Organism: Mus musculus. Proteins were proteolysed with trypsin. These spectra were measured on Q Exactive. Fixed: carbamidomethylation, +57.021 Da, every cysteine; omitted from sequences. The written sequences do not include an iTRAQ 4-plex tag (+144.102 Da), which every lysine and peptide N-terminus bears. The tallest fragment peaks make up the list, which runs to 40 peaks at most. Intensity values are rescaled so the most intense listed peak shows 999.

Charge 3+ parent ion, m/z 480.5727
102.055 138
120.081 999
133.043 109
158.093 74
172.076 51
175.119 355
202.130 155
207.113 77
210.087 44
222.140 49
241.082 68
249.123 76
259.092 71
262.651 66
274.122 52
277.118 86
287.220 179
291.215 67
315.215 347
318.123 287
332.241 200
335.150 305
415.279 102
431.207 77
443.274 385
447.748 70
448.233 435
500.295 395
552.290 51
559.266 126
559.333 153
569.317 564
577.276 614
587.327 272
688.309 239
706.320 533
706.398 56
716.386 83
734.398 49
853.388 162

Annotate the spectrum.
175.119 [y1], 335.150 [y2], 448.233 [y3], 577.276 [y4], 706.320 [y5], 853.388 [y6], 202.130 [b1], 315.215 [b2], 443.274 [b3], 500.295 [b4], 587.327 [b5], 734.398 [b6], 158.093 [y1-NH3], 318.123 [y2-NH3], 431.207 [y3-NH3], 559.266 [y4-H2O], 688.309 [y5-H2O], 569.317 [b5-H2O], 716.386 [b6-H2O], 287.220 [a2], 415.279 [a3], 559.333 [a5], 706.398 [a6], 241.082 [internal-EE-H2O], 249.123 [internal-FE-CO], 259.092 [internal-EE], 274.122 [internal-LC], 277.118 [internal-FE], 102.055 [Imm-E], 120.081 [Imm-F], 133.043 [Imm-C(cam)]

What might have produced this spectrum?
GLQGSFEELCR (prob. 99%)